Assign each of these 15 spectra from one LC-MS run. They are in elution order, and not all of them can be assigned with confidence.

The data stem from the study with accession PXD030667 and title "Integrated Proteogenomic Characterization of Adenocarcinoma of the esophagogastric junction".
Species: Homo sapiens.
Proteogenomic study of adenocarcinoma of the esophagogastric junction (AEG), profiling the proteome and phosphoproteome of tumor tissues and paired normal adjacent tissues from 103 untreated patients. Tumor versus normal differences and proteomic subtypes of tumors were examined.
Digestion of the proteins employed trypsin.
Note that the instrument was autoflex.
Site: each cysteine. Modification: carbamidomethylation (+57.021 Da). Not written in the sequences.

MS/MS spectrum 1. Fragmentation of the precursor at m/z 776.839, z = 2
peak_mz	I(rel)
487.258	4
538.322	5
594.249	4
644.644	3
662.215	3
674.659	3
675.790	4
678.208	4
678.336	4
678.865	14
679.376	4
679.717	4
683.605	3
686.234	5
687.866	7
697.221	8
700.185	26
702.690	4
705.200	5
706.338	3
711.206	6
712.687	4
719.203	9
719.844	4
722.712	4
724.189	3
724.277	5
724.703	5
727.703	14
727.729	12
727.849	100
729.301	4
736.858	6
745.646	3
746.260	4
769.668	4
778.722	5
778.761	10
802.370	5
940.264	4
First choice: GRPARPS[Phospho]PS[Phospho]PTGGR
Confidence: 0.55
Competing matches: other (prob. 0.45)
Fragment assignments: prec-H3PO4++ = 727.849 | b7 = 802.370 | b5 = 538.322 | y5 = 487.258

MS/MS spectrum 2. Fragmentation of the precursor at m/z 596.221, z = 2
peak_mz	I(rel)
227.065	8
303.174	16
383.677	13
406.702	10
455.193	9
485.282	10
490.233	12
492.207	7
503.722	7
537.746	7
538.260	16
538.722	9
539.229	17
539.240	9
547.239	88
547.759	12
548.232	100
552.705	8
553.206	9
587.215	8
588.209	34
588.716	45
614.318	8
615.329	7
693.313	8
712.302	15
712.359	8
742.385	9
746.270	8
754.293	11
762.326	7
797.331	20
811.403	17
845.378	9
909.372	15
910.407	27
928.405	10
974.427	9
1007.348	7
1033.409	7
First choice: SPS[Phospho]QES[Phospho]IGAR
Confidence: 0.99
Competing matches: none close
PTMs: phosphorylation on S3 and phosphorylation on S6 | Formula: C41H72N14O23P2
Fragment assignments: prec-H3PO4++ = 547.239 | y3 = 303.174 | y6 = 712.302 | y8-H3PO4 = 909.372 | y5-H3PO4 = 485.282 | y9++ iso1 = 553.206 | y8-H3PO4++ = 455.193 | y7-H3PO4 = 742.385 | y9++ = 552.705 | y6-H3PO4 = 614.318 | prec-H2O++ = 587.215 | y8 = 1007.348 | y9-H3PO4++ = 503.722

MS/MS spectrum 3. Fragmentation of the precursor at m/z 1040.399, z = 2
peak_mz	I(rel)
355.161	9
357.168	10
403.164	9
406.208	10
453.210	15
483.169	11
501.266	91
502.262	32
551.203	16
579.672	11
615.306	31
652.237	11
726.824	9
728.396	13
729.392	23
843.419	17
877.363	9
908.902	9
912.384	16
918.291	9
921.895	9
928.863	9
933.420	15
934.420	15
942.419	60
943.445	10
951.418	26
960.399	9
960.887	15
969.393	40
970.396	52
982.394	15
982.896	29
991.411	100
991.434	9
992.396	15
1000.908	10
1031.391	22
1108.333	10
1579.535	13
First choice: GRTS[Phospho]S[Phospho]TNEDEDLNPEQK
Confidence: 0.40
Competing matches: GRT[Phospho]SS[Phospho]TNEDEDLNPEQK (prob. 0.20); GRT[Phospho]S[Phospho]STNEDEDLNPEQK (prob. 0.10); GRTSS[Phospho]T[Phospho]NEDEDLNPEQK (prob. 0.10); other (prob. 0.20)
Localization is not certain.
Fragment assignments (best match): prec-H3PO4++ = 991.411 | y4 = 501.266 | y5 = 615.306 | prec-H2O++ = 1031.391 | y7 = 843.419 | b5-H3PO4 = 551.203 | y6 = 728.396 | b13 = 1579.535 | b6-H3PO4 = 652.237 | b9 = 1108.333 | int(PEQ) = 355.161

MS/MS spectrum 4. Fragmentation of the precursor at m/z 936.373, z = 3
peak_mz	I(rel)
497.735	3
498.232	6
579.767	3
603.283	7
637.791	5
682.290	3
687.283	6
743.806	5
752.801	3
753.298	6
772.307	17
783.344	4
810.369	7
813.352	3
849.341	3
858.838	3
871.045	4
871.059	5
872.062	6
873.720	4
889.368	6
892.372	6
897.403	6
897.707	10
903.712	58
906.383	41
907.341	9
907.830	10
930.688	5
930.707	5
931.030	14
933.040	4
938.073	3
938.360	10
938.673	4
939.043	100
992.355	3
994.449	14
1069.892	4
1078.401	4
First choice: SVCGHLENT[Phospho]SVGNS[Phospho]PNPSSAENSFR
Confidence: 0.35
Competing matches: SVCGHLENTS[Phospho]VGNS[Phospho]PNPSSAENSFR (prob. 0.30); S[Phospho]VCGHLENTSVGNS[Phospho]PNPSSAENSFR (prob. 0.25)
Localization is not certain.
Fragment assignments (best match): prec-H3PO4+++ = 903.712 | y14++ = 772.307 | y9 = 994.449 | b16++ = 907.341 | y11++ = 603.283 | y7 = 810.369 | b8 = 897.403 | y12-H3PO4++ = 637.791 | prec-NH3+++ = 930.707 | y13++ = 743.806 | b7 = 783.344 | b9 = 1078.401 | b20-NH3++ = 1069.892 | y9++ = 497.735 | b14-H3PO4++ = 752.801

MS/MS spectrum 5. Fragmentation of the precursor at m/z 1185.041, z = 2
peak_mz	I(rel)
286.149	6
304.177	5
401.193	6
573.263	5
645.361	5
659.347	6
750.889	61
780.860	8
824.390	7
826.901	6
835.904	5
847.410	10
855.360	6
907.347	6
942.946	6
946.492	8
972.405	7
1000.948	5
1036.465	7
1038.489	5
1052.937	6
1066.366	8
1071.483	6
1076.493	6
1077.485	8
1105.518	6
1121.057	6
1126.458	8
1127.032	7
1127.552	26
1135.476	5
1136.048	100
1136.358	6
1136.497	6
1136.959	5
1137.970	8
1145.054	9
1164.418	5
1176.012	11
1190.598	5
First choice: LADAMAES[Phospho]PSRDVVGSGTELQR
Confidence: 0.60
Competing matches: other (prob. 0.40)
Fragment assignments: prec-H3PO4++ = 1136.048 | y14++ = 750.889 | y8 = 847.410 | y9 = 946.492 | y2-NH3 = 286.149 | b6 = 573.263

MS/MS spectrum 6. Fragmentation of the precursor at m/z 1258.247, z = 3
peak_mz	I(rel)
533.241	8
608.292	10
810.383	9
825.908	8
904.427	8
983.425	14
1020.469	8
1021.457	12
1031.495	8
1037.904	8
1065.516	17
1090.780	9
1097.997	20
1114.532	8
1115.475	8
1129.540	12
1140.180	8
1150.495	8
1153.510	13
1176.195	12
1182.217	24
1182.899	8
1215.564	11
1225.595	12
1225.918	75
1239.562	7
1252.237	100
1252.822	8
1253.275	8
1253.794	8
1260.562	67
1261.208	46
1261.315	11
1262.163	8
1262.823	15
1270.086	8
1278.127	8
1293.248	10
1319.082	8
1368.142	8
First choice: ETPQGELRPEVVEDEVPRS[Phospho]PVAEEPGGGGSSSSEAK
Confidence: 0.40
Competing matches: ET[Phospho]PQGELRPEVVEDEVPRSPVAEEPGGGGSSSSEAK (prob. 0.15); other (prob. 0.45)
Localization is not certain.
Fragment assignments (best match): prec-H2O+++ = 1252.237 | y25-NH3++ = 1260.562 | b19-H3PO4++ = 1065.516 | y20++ = 983.425 | prec-H3PO4+++ = 1225.595 | y6 = 608.292 | b16++ = 904.427 | y12 = 1020.469 | b24-H2O++ = 1368.142 | b19++ = 1114.532 | b22-NH3++ = 1239.562

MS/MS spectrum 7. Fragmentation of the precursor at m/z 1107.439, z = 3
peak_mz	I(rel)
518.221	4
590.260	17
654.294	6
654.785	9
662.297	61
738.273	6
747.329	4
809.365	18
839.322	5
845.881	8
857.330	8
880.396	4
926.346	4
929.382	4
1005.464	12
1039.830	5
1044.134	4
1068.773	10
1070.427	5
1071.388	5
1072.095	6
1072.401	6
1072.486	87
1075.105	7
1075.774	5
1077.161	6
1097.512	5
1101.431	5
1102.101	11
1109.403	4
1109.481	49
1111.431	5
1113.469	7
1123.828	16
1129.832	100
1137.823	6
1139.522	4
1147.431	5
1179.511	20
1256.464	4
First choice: TDSFSSMTSDSDTTS[Phospho]PTGQQPSDAFPEDSSK
Confidence: 0.65
Competing matches: TDSFSSMTSDS[Phospho]DTTSPTGQQPSDAFPEDSSK (prob. 0.05); other (prob. 0.30)
Localization is not certain.
Fragment assignments (best match): y6 = 662.297 | y11 = 1179.511 | y7 = 809.365 | y11++ = 590.260 | y16++ = 845.881 | b8 = 857.330 | y12++ = 654.294 | b7-H2O = 738.273 | b8-H2O = 839.322 | prec-H2O+++ = 1101.431 | y8 = 880.396 | int(PSDAF) = 518.221 | y17++ = 929.382 | b9-H2O = 926.346

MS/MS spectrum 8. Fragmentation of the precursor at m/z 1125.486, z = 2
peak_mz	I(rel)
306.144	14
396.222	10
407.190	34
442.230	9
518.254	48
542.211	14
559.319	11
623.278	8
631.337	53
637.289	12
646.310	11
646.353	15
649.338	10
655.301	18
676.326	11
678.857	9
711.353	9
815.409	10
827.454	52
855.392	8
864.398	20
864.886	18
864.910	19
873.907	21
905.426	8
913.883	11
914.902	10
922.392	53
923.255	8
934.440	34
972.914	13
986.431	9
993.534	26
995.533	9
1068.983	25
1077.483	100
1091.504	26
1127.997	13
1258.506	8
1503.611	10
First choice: SAFTPATATGSS[Phospho]PS[Phospho]PVLGQGEK
Confidence: 0.85
Competing matches: other (prob. 0.15)
PTMs: phosphorylation on S12 and phosphorylation on S14 | Formula: C90H146N24O39P2
Fragment assignments: y18++ = 922.392 | y6 = 631.337 | y8 = 827.454 | y5 = 518.254 | b4 = 407.190 | y10 = 1091.504 | y10-H3PO4 = 993.534 | b3 = 306.144 | y19++ = 972.914 | y18-NH3++ = 913.883 | b7 = 676.326 | y14 = 1503.611 | int(PATAT) = 442.230 | y11 = 1258.506 | b10 = 905.426

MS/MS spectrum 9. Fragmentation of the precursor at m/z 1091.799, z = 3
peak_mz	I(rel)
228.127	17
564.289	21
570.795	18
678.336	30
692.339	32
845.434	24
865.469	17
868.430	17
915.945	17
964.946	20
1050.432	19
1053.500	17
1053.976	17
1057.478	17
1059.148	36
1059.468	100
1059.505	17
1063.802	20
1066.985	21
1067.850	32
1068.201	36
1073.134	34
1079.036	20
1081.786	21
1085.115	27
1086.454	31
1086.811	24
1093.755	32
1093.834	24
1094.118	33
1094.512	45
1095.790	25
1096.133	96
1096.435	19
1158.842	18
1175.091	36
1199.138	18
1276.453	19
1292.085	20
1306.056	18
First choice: AVQQHQHGY[Phospho]DSDEEVDSELGTWEHQLR
Confidence: 0.25
Competing matches: AVQQHQHGYDS[Phospho]DEEVDSELGTWEHQLR (prob. 0.20); AVQQHQHGYDSDEEVDS[Phospho]ELGTWEHQLR (prob. 0.10); AVQQHQHGYDSDEEVDSELGT[Phospho]WEHQLR (prob. 0.05); other (prob. 0.40)
Localization is not certain.
Fragment assignments (best match): prec-H3PO4+++ = 1059.148 | b6 = 692.339 | y11++ = 678.336 | b5 = 564.289 | y6 = 868.430

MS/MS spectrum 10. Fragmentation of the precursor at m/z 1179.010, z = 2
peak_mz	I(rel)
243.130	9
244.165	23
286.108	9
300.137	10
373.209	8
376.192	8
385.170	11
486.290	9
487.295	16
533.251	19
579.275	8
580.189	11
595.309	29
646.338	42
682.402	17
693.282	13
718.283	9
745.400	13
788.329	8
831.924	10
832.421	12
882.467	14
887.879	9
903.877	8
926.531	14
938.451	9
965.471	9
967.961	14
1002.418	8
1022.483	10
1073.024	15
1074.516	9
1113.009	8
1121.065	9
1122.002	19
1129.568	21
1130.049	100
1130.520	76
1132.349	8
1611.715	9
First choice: S[Phospho]ESVDKCMDGNQPFPVLEPK
Confidence: 0.85
Competing matches: other (prob. 0.15)
PTMs: phosphorylation on S1 | Formula: C97H154N25O37PS2
Fragment assignments: y2 = 244.165 | y6 = 682.402 | y8 = 926.531 | b4-H3PO4 = 385.170 | y18-NH3++ = 1022.483 | b3-H3PO4 = 286.108 | y4 = 486.290 | b9 = 1132.349 | b7-H3PO4 = 788.329 | y3 = 373.209

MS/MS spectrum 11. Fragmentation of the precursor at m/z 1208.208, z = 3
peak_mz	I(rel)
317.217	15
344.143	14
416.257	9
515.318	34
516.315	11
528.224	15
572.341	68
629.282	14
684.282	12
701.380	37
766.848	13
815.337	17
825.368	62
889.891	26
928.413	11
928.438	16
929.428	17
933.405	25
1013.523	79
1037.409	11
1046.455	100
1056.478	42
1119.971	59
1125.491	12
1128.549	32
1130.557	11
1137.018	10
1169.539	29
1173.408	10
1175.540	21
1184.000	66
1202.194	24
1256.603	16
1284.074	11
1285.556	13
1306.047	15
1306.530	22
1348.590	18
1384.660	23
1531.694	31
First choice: EVDPSTGELQSLQM[Oxidation]PESEGPSS[Phospho]LDPSQEGPTGLK
Confidence: 0.55
Competing matches: EVDPSTGELQSLQM[Oxidation]PESEGPS[Phospho]SLDPSQEGPTGLK (prob. 0.40)
Localization is not certain.
Fragment assignments (best match): y20++ = 1046.455 | y10 = 1013.523 | y6 = 572.341 | y22++ = 1184.000 | y16++ = 825.368 | y21++ = 1119.971 | b10 = 1056.478 | y7 = 701.380 | y5 = 515.318 | y11 = 1128.549 | b14 = 1531.694 | y17++ = 889.891 | y18++ = 933.405 | prec-H2O+++ = 1202.194 | b13 = 1384.660 | prec-H3PO4+++ = 1175.540 | b8 = 815.337 | b9 = 928.438 | b12 = 1256.603 | y3 = 317.217 | b5 = 528.224 | b3 = 344.143 | b6 = 629.282 | b11-H2O = 1125.491 | y24++ = 1284.074

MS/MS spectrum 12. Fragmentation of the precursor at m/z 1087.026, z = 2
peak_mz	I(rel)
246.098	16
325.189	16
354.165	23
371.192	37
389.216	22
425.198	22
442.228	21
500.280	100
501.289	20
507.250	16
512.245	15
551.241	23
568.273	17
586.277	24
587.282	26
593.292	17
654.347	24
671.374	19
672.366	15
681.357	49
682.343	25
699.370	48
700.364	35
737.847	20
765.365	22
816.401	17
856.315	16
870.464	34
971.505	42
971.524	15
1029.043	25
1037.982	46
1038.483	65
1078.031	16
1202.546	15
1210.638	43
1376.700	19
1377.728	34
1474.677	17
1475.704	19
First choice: QELASGLPS[Phospho]PAATQELPVER
Confidence: 0.90
Competing matches: none close
PTMs: phosphorylation on S9 | Formula: C90H150N25O35P
Fragment assignments: y4 = 500.280 | b7-H2O = 681.357 | b7 = 699.370 | y11 = 1210.638 | b3 = 371.192 | y7 = 870.464 | b7-NH3 = 682.343 | b6 = 586.277 | b3-NH3 = 354.165 | b4-NH3 = 425.198 | b4 = 442.228 | y13++ = 737.847 | a7 = 671.374 | y13-H3PO4 = 1376.700 | y13 = 1474.677 | b6-H2O = 568.273 | prec-H2O++ = 1078.031 | y8 = 971.524 | b12 = 1202.546

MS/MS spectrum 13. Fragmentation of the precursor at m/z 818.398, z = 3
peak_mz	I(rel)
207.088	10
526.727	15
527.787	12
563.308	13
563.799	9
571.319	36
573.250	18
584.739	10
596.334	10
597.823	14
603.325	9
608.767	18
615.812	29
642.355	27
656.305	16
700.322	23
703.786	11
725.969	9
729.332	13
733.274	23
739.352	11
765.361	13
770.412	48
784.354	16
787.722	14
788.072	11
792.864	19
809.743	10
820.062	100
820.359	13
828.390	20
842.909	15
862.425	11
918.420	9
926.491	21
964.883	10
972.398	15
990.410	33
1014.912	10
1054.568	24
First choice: HS[Phospho]YPPALGSPGALAGAGVGAAGPLER
Confidence: 0.45
Competing matches: HSY[Phospho]PPALGSPGALAGAGVGAAGPLER (prob. 0.45)
Localization is not certain.
Fragment assignments (best match): y8 = 770.412 | y5 = 571.319 | b9 = 990.410 | b13-H3PO4++ = 615.812 | y6 = 642.355 | y12 = 1054.568 | b14++ = 700.322 | b6 = 733.274 | y10 = 926.491 | b17++ = 792.864 | b9-H2O = 972.398 | y13++ = 563.308 | y12++ = 527.787 | b2-H3PO4 = 207.088

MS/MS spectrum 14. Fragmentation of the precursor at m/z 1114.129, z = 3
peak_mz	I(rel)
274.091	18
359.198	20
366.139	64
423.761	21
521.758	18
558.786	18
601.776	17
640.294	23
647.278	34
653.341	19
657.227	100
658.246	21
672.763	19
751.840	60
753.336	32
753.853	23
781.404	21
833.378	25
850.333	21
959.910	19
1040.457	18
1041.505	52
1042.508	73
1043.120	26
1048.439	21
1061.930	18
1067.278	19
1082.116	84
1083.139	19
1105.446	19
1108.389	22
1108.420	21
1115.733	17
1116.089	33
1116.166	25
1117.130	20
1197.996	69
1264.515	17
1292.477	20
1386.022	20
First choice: [Acetyl]-ASSSGSS[Phospho]PRPAPDENEFPFGCPPTVCQDPK
Confidence: 0.25
Competing matches: [Acetyl]-ASSS[Phospho]GSSPRPAPDENEFPFGCPPTVCQDPK (prob. 0.10); [Acetyl]-ASSSGS[Phospho]SPRPAPDENEFPFGCPPTVCQDPK (prob. 0.10); [Acetyl]-ASS[Phospho]SGSSPRPAPDENEFPFGCPPTVCQDPK (prob. 0.10); other (prob. 0.45)
Localization is not certain.
Fragment assignments (best match): y13++ = 751.840 | y9 = 1041.505 | y5 = 647.278 | y3 = 359.198 | b20-NH3++ = 1061.930

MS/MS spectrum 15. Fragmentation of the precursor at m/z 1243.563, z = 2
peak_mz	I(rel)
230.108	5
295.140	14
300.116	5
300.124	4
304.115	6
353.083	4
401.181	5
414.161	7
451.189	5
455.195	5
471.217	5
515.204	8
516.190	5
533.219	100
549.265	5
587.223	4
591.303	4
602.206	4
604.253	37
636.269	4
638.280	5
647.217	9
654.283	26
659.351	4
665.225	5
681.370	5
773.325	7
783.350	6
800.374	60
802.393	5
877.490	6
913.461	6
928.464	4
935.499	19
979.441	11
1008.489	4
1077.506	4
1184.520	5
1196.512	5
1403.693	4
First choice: GQS[Phospho]PQSSPDLPVHYIPVAPDSNT
Confidence: 0.75
Competing matches: GQSPQS[Phospho]SPDLPVHYIPVAPDSNT (prob. 0.10)
Localization is not certain.
Fragment assignments (best match): y5 = 533.219 | y8 = 800.374 | y6 = 604.253 | b7-H3PO4 = 654.283 | b10-H3PO4 = 979.441 | b6-H2O = 647.217 | y5-H2O = 515.204 | int(PDSN) = 414.161 | y9 = 913.461 | y3-NH3 = 304.115 | y8-NH3 = 783.350 | b6 = 665.225 | y5-NH3 = 516.190 | int(SPD) = 300.116 | y6-NH3 = 587.223 | b18-H3PO4++ = 928.464 | b3 = 353.083 | int(PDLPVH) = 659.351